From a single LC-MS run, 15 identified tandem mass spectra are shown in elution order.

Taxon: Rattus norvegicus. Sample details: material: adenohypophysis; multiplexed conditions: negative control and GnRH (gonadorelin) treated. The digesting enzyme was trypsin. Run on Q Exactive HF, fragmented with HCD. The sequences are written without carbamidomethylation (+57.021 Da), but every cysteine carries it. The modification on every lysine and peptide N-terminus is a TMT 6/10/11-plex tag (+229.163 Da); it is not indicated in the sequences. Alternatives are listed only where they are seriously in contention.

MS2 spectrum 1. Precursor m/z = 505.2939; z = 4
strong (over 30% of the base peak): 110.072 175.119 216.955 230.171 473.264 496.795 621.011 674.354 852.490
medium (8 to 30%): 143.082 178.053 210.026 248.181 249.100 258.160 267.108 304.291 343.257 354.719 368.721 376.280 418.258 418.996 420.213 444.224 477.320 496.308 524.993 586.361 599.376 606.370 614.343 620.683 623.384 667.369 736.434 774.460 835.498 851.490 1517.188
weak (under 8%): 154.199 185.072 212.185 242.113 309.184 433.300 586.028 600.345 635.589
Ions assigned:
m/z 376.280: y1 +K
m/z 477.320: y2 +T
m/z 606.370: y3 +E
m/z 774.460: y5 +PA
m/z 623.384: y7²⁺ +NK
m/z 258.160: b2²⁺ +ER
m/z 444.224: b5²⁺ +EEN
m/z 614.343: b6-NH3²⁺
m/z 230.171: cleaved tag
Shortlist:
  EREENKPAETK	0.90
Apparently also in the isolation window: LQGAHVR (2+, m/z 505.31): y1 175.119, b4 599.376, y6 667.369, b5 736.434, b6 835.498

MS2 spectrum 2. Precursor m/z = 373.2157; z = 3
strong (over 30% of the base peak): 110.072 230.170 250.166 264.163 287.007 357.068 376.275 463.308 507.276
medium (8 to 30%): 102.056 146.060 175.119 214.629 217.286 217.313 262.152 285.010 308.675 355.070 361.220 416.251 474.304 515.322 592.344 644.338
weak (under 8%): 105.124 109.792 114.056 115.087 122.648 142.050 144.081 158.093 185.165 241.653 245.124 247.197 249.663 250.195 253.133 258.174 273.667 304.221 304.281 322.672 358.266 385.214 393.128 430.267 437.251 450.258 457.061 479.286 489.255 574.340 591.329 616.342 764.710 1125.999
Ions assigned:
m/z 175.119: y1 +R
m/z 262.152: y2 +S
m/z 361.220: y3 +V
m/z 474.304: y4 +L
m/z 450.258: b2 +YG
m/z 507.276: b3 +G
m/z 644.338: b4 +H
m/z 322.672: b4²⁺
m/z 158.093: y1-NH3
m/z 245.124: y2-NH3
m/z 479.286: a3
m/z 616.342: a4
m/z 437.251: int. HLVS
m/z 110.072: imm(H)
m/z 230.170: cleaved tag
Shortlist:
  YGGHLVSR	0.99

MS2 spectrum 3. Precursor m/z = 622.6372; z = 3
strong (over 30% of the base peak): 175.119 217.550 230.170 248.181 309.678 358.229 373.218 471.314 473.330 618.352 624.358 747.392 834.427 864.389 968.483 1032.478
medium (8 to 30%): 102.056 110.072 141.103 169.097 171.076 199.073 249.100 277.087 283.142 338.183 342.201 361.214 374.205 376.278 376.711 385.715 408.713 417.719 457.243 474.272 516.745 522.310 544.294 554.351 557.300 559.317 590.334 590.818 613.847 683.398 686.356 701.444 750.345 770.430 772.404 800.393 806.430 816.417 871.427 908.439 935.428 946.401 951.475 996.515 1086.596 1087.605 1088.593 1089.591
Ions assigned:
m/z 175.119: y1 +R
m/z 373.218: y3 +PT
m/z 474.272: y4 +T
m/z 750.345: y6 +EM[Oxidation]
m/z 864.389: y7 +N
m/z 935.428: y8 +A
m/z 1032.478: y9 +P
m/z 516.745: y9²⁺
m/z 358.229: b1 +Q
m/z 471.314: b2 +L
m/z 618.352: b3 +M[Oxidation]
m/z 747.392: b4 +E
m/z 834.427: b5 +S
m/z 457.243: y4-NH3
m/z 800.393: y7-CH4SO
m/z 871.427: y8-CH4SO
m/z 968.483: y9-CH4SO
m/z 554.351: b3-CH4SO
m/z 683.398: b4-CH4SO
m/z 770.430: b5-CH4SO
m/z 816.417: b5-H2O
m/z 806.430: a5
m/z 283.142: int. PAN
m/z 102.056: imm(E)
m/z 230.170: cleaved tag
Shortlist:
  QLM[Oxidation]ESPANEM[Oxidation]TPTR	0.99

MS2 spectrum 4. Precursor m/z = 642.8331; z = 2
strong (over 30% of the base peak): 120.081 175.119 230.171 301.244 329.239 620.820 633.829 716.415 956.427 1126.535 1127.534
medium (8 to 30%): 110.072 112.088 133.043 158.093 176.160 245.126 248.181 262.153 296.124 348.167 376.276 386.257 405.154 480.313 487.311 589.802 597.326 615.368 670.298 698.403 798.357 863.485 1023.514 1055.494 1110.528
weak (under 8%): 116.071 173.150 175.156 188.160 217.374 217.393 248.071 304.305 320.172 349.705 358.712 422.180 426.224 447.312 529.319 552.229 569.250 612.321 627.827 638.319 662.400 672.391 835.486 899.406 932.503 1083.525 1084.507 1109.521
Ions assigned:
m/z 175.119: y1 +R
m/z 262.153: y2 +S
m/z 422.180: y3 +C
m/z 569.250: y4 +F
m/z 670.298: y5 +T
m/z 798.357: y6 +Q
m/z 899.406: y7 +T
m/z 956.427: y8 +G
m/z 329.239: b1 +V
m/z 386.257: b2 +G
m/z 487.311: b3 +T
m/z 615.368: b4 +Q
m/z 716.415: b5 +T
m/z 863.485: b6 +F
m/z 1023.514: b7 +C
m/z 158.093: y1-NH3
m/z 245.126: y2-NH3
m/z 405.154: y3-NH3
m/z 552.229: y4-NH3
m/z 698.403: b5-H2O
m/z 301.244: a1
m/z 835.486: a6
m/z 633.829: prec-H2O²⁺
m/z 248.071: int. CS
m/z 112.088: imm(R-NH3)
m/z 120.081: imm(F)
m/z 133.043: imm(C(cam))
m/z 230.171: cleaved tag
Shortlist:
  VGTQTFCSR	0.99

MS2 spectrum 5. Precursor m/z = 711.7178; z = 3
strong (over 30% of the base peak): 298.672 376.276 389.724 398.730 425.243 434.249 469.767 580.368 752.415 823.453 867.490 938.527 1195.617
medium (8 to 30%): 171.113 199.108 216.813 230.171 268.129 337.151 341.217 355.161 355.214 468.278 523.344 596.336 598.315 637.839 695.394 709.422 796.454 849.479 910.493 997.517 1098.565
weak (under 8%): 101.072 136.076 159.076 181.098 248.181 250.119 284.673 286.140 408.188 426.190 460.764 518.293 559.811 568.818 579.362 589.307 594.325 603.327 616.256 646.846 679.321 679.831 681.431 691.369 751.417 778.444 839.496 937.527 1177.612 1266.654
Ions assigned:
m/z 376.276: y1 +K
m/z 523.344: y2 +F
m/z 580.368: y3 +G
m/z 695.394: y4 +D
m/z 752.415: y5 +G
m/z 823.453: y6 +A
m/z 910.493: y7 +S
m/z 997.517: y8 +S
m/z 1098.565: y9 +T
m/z 1195.617: y10 +P
m/z 598.315: y10²⁺
m/z 1266.654: y11 +A
m/z 468.278: b2 +TH
m/z 596.336: b3 +Q
m/z 298.672: b3²⁺
m/z 709.422: b4 +I
m/z 355.214: b4²⁺
m/z 796.454: b5 +S
m/z 398.730: b5²⁺
m/z 867.490: b6 +A
m/z 434.249: b6²⁺
m/z 938.527: b7 +A
m/z 469.767: b7²⁺
m/z 518.293: b8²⁺ +P
m/z 568.818: b9²⁺ +T
m/z 691.369: b12²⁺ +SSA
m/z 1177.612: y10-H2O
m/z 589.307: y10-H2O²⁺
m/z 778.444: b5-H2O
m/z 389.724: b5-H2O²⁺
m/z 849.479: b6-H2O
m/z 425.243: b6-H2O²⁺
m/z 460.764: b7-H2O²⁺
m/z 559.811: b9-H2O²⁺
m/z 603.327: b10-H2O²⁺
m/z 646.846: b11-H2O²⁺
m/z 839.496: a6
m/z 159.076: int. SA
m/z 171.113: int. PT-CO
m/z 181.098: int. PT-H2O
m/z 199.108: int. PT
m/z 268.129: int. PTS-H2O
m/z 286.140: int. PTS
m/z 101.072: imm(Q)
m/z 230.171: cleaved tag
Shortlist:
  THQISAAPTSSAGDGFK	0.99

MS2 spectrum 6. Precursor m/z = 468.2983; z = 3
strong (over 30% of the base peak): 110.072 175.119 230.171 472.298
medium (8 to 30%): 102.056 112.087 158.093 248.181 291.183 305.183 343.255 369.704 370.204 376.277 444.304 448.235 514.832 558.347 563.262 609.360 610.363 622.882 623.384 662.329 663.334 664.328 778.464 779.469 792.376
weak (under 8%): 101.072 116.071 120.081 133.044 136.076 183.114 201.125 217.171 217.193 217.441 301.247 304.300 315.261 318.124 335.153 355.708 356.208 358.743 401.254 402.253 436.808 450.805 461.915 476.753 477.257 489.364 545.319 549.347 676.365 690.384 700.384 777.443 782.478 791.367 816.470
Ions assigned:
m/z 175.119: y1 +R
m/z 816.470: y7
m/z 358.743: b2²⁺ +KE
m/z 450.805: b4²⁺ +AL
m/z 514.832: b5²⁺ +Q
m/z 558.347: b6²⁺ +S
m/z 158.093: y1-NH3
m/z 549.347: b6-H2O²⁺
m/z 101.072: imm(Q)
m/z 102.056: imm(E)
m/z 112.087: imm(R-NH3)
m/z 230.171: cleaved tag
Shortlist:
  KEALQSLR	0.90

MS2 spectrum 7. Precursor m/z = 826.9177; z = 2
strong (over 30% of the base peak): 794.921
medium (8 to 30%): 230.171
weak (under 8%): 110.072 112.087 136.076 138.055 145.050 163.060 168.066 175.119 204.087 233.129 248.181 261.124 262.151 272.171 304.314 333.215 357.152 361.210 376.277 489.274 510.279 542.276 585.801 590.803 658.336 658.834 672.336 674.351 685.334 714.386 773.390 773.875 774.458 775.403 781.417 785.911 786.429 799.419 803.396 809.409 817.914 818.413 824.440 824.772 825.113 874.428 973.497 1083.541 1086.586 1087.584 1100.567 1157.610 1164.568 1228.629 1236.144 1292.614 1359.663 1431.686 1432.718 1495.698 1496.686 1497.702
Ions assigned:
m/z 175.119: y1 +R
m/z 262.151: y2 +S
m/z 1164.568: y11
m/z 1292.614: y12 +Q
m/z 361.210: b1 +M
m/z 489.274: b2 +Q
m/z 674.351: b4 +GQ
m/z 803.396: b5 +E
m/z 874.428: b6 +A
m/z 973.497: b7 +V
m/z 1086.586: b8 +L
m/z 1157.610: b9 +A
m/z 1100.567: y11-CH4SO
m/z 1228.629: y12-CH4SO
m/z 333.215: a1
m/z 794.921: prec-CH4SO²⁺
m/z 817.914: prec-H2O²⁺
m/z 818.413: prec-NH3²⁺
m/z 112.087: imm(R-NH3)
m/z 230.171: cleaved tag
m/z 1087.584: b8+i
Shortlist:
  MQGQEAVLAM[Oxidation]SSR	0.99

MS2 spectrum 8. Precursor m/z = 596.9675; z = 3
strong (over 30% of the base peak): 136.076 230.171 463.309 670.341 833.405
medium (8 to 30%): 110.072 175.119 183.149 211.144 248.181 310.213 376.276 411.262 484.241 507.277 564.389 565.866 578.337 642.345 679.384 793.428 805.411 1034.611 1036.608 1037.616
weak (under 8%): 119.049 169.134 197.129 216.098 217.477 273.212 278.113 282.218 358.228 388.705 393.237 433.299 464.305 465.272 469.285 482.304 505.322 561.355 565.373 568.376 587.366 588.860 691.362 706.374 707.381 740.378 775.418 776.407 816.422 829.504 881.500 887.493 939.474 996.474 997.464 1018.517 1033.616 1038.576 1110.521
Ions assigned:
m/z 376.276: y1 +K
m/z 463.309: y2 +S
m/z 578.337: y3 +D
m/z 679.384: y4 +T
m/z 793.428: y5 +N
m/z 393.237: b1 +Y
m/z 507.277: b2 +N
m/z 670.341: b3 +Y
m/z 833.405: b4 +Y
m/z 996.474: b5 +Y
m/z 1110.521: b6 +N
m/z 775.418: y5-H2O
m/z 776.407: y5-NH3
m/z 388.705: y5-NH3²⁺
m/z 939.474: y6-NH3
m/z 642.345: a3
m/z 805.411: a4
m/z 216.098: int. NT
m/z 278.113: int. NY
m/z 136.076: imm(Y)
m/z 230.171: cleaved tag
Shortlist:
  YNYYYNTDSK	0.99

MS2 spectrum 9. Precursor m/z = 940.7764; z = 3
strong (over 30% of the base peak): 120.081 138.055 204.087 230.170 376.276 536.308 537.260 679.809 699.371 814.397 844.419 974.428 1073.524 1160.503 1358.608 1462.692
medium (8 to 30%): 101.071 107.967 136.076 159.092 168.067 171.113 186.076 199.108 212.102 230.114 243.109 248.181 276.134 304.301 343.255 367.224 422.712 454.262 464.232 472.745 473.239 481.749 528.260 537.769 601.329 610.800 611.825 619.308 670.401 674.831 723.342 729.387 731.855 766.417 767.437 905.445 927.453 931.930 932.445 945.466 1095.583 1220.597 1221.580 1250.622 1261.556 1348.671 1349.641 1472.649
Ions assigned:
m/z 376.276: y1 +K
m/z 536.308: y2 +C
m/z 699.371: y3 +Y
m/z 814.397: y4 +D
m/z 974.428: y5 +C
m/z 1160.503: y6 +W
m/z 1261.556: y7 +T
m/z 1358.608: y8 +P
m/z 679.809: y8²⁺
m/z 1472.649: y9 +N
m/z 367.224: b1 +H
m/z 454.262: b2 +S
m/z 601.329: b3 +F
m/z 729.387: b4 +Q
m/z 844.419: b5 +D
m/z 422.712: b5²⁺
m/z 945.466: b6 +T
m/z 473.239: b6²⁺
m/z 1073.524: b7 +Q
m/z 537.260: b7²⁺
m/z 1220.597: b8 +F
m/z 610.800: b8²⁺
m/z 674.831: b9²⁺ +Q
m/z 1462.692: b10 +N
m/z 731.855: b10²⁺
m/z 927.453: b6-H2O
m/z 464.232: b6-H2O²⁺
m/z 528.260: b7-H2O²⁺
m/z 723.342: b10-NH3²⁺
m/z 171.113: int. PT-CO
m/z 199.108: int. PT
m/z 212.102: int. NP
m/z 230.114: int. TQ
m/z 243.109: int. QN
m/z 276.134: int. FQ
m/z 101.071: imm(Q)
m/z 120.081: imm(F)
m/z 136.076: imm(Y)
m/z 159.092: imm(W)
m/z 230.170: cleaved tag
Shortlist:
  HSFQDTQFQNPTWCDYCK	0.90

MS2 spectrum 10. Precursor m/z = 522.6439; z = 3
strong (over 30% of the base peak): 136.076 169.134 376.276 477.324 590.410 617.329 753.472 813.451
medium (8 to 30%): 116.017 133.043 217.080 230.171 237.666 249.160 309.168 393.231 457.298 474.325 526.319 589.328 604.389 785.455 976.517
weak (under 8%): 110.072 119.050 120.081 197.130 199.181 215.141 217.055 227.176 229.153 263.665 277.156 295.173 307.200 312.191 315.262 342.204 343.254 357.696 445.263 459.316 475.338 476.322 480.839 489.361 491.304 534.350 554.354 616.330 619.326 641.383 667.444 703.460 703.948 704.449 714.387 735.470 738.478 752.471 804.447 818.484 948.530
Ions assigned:
m/z 376.276: y1 +K
m/z 477.324: y2 +T
m/z 590.410: y3 +I
m/z 753.472: y4 +Y
m/z 343.254: b1 +I
m/z 457.298: b2 +N
m/z 617.329: b3 +C
m/z 714.387: b4 +P
m/z 813.451: b5 +V
m/z 976.517: b6 +Y
m/z 459.316: y2-H2O
m/z 735.470: y4-H2O
m/z 315.262: a1
m/z 589.328: a3
m/z 785.455: a5
m/z 169.134: int. PV-CO
m/z 197.130: int. PV
m/z 215.141: int. IT
m/z 249.160: int. YI-CO
m/z 277.156: int. YI
m/z 133.043: imm(C(cam))
m/z 136.076: imm(Y)
m/z 230.171: cleaved tag
Shortlist:
  INCPVYITK	0.99

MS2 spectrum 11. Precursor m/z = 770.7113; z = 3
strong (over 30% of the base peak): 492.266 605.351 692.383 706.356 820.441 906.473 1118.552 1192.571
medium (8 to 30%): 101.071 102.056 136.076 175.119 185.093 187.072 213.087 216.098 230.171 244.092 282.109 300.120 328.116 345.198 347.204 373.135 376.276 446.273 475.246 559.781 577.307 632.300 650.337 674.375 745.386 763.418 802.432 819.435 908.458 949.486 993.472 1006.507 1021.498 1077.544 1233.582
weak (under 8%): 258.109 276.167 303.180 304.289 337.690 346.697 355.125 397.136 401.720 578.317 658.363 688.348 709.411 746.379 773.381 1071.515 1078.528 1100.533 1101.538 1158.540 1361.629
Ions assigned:
m/z 175.119: y1 +R
m/z 276.167: y2 +T
m/z 347.204: y3 +A
m/z 446.273: y4 +V
m/z 706.356: y6 +EM
m/z 819.435: y7 +I
m/z 906.473: y8 +S
m/z 1021.498: y9 +D
m/z 1118.552: y10 +P
m/z 559.781: y10²⁺
m/z 1233.582: y11 +D
m/z 1361.629: y13 +GA
m/z 345.198: b1 +D
m/z 492.266: b2 +F
m/z 605.351: b3 +L
m/z 692.383: b4 +S
m/z 820.441: b5 +Q
m/z 949.486: b6 +E
m/z 1006.507: b7 +G
m/z 1077.544: b8 +A
m/z 1192.571: b9 +D
m/z 688.348: y6-H2O
m/z 1100.533: y10-H2O
m/z 674.375: b4-H2O
m/z 802.432: b5-H2O
m/z 185.093: int. DP-CO
m/z 187.072: int. EG
m/z 213.087: int. DP
m/z 216.098: int. SQ
m/z 244.092: int. GAD
m/z 258.109: int. QE
m/z 282.109: int. PDS-H2O
m/z 300.120: int. PDS
m/z 328.116: int. DPD
m/z 373.135: int. EGAD
m/z 101.071: imm(Q)
m/z 102.056: imm(E)
m/z 230.171: cleaved tag
m/z 1101.538: y10-H2O+i
Shortlist:
  DFLSQEGADPDSIEMVATR	0.99

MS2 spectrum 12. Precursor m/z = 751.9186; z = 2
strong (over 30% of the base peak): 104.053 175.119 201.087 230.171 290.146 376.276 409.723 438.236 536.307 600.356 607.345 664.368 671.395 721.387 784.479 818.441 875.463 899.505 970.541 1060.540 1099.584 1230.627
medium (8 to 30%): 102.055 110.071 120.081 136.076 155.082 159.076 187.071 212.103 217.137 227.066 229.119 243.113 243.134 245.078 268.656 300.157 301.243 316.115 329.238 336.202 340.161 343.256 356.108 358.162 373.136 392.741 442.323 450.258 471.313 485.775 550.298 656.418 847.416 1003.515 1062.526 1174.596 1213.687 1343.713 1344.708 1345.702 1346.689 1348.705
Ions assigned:
m/z 175.119: y1 +R
m/z 290.146: y2 +D
m/z 847.416: y7
m/z 1174.596: y10 +LVD
m/z 329.238: b1 +V
m/z 442.323: b2 +L
m/z 656.418: b4 +VD
m/z 1213.687: b9
m/z 301.243: a1
m/z 102.055: imm(E)
m/z 230.171: cleaved tag
Shortlist:
  VLVDSLLEDDR	0.90

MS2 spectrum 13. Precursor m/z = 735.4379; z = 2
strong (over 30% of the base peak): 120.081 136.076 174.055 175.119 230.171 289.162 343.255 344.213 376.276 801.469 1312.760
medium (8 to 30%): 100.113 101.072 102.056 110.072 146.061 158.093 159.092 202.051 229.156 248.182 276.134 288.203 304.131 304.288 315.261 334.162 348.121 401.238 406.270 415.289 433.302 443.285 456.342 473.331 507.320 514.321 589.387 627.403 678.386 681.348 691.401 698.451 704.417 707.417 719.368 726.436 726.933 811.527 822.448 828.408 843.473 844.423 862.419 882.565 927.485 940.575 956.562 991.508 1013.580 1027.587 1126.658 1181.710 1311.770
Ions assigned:
m/z 175.119: y1 +R
m/z 289.162: y3 +GG
m/z 843.473: y9
m/z 956.562: y10 +L
m/z 1027.587: y11 +A
m/z 1126.658: y12 +V
m/z 344.213: b1 +N
m/z 443.285: b2 +V
m/z 514.321: b3 +A
m/z 627.403: b4 +L
m/z 698.451: b5 +A
m/z 811.527: b6 +L
m/z 882.565: b7 +A
m/z 1181.710: b10 +ALD
m/z 158.093: y1-NH3
m/z 415.289: a2
m/z 726.436: prec-H2O²⁺
m/z 726.933: prec-NH3²⁺
m/z 230.171: cleaved tag
Shortlist:
  NVALALAALDGGR	0.99

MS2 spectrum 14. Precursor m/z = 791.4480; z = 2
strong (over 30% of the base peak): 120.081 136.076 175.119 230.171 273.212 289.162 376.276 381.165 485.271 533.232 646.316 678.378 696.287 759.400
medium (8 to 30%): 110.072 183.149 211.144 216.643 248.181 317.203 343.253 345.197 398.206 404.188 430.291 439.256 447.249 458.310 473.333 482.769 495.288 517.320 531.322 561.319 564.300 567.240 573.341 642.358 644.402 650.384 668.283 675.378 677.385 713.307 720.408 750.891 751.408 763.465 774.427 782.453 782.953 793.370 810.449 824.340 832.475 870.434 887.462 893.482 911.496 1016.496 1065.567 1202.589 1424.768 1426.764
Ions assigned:
m/z 175.119: y1 +R
m/z 1065.567: y9
m/z 317.203: b1 +S
m/z 430.291: b2 +L
m/z 517.320: b3 +S
m/z 832.475: b6 +PFA
m/z 782.453: prec-H2O²⁺
m/z 120.081: imm(F)
m/z 136.076: imm(Y)
m/z 230.171: cleaved tag
m/z 782.953: prec-H2O²⁺+i
Shortlist:
  SLSPFAIAYLDR	0.90

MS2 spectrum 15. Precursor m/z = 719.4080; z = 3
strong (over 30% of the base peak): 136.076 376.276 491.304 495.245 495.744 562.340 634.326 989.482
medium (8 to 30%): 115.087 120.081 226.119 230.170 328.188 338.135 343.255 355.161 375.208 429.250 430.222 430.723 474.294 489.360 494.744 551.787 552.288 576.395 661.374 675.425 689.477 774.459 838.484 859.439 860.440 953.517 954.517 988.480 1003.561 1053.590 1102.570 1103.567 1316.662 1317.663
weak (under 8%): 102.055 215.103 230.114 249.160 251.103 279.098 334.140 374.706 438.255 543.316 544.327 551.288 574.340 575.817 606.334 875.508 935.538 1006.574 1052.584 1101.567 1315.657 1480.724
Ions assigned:
m/z 376.276: y1 +K
m/z 489.360: y2 +L
m/z 576.395: y3 +S
m/z 689.477: y4 +I
m/z 935.538: y6 +DM
m/z 1006.574: y7 +A
m/z 574.340: b4
m/z 661.374: b5 +S
m/z 774.459: b6 +L
m/z 875.508: b7 +T
m/z 1003.561: b8 +Q
m/z 120.081: imm(F)
m/z 230.170: cleaved tag
Shortlist:
  SGSLSLTQFADMISLK	0.99
Apparently also in the isolation window: LMCPQEIVDYIADK (3+, m/z 718.39): b2 474.294, y2 491.304, y3 562.340, b3 634.326, y4 675.425, y5 838.484, b5 859.439, y6 953.517, b6 988.480, y7 1052.584, b7 1101.567, b9 1315.657